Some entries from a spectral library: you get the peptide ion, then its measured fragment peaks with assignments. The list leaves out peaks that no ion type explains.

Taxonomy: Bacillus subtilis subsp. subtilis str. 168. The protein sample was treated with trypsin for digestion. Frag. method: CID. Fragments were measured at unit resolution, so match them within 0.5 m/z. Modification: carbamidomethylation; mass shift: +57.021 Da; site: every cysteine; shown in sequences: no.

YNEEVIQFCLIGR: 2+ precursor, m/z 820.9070
1006.6 [1.00] [y8], 893.5 [0.76] [y7], 765.5 [0.62] [y6], 618.4 [0.43] [y5], 1409.7 [0.42] [b11], 812.1 [0.33] [precursor-H2O 2+], 1105.7 [0.31] [y9], 635.3 [0.22] [b5], 748.3 [0.18] [b6], 876.4 [0.16] [b7]
1234.7 [0.15] [y10], 607.3 [0.14] [a5], 536.3 [0.13] [b4], 859.5 [0.12] [b7-NH3]
Confidence: 0.99